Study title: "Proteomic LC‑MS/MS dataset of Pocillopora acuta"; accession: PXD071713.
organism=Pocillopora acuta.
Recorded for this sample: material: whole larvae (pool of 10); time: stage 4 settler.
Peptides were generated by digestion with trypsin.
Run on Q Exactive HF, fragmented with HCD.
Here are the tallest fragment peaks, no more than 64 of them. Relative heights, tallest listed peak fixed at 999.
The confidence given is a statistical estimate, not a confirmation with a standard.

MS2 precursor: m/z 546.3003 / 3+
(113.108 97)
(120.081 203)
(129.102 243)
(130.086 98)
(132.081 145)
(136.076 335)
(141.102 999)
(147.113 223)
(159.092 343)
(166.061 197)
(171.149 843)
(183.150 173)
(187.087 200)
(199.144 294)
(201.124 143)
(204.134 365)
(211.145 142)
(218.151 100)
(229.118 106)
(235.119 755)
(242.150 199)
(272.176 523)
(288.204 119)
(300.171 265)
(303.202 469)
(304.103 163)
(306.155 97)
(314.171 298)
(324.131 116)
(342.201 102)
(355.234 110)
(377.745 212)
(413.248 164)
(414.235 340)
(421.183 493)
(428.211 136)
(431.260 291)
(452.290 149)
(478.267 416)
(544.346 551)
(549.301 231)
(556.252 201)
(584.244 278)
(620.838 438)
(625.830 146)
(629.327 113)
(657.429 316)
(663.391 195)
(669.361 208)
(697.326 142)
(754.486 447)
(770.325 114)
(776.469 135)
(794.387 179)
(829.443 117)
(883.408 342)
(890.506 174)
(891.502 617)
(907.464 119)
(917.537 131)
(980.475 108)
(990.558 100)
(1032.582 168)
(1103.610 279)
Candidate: IWPHADYPLIQVGK
Certainty: 99%
PTMs: none | Formula: C79H117N19O19 | Error: +1.1 ppm | Bond coverage: 12 of 13 | Observed mass: 1635.879 Da | Order not fixed by the main ion series: I1-W2
What each peak is: y1 147.113; y2 204.134; y3 303.202; y4 431.260; y5 544.346; y6 657.429; y7 754.486; y7++ 377.745; y8 917.537; y9 1032.582; y10 1103.610; y11++ 620.838; y12++ 669.361; b2 300.171; b7 883.408; y1-H2O 129.102; y1-NH3 130.086; y4-H2O 413.248; y4-NH3 414.235; a2 272.176; int. PHA 306.155; int. HAD 324.131; int. LIQ 355.234; int. PHAD 421.183; int. PLIQ 452.290; int. PHADY 584.244; imm(Y) 136.076; imm(W) 159.092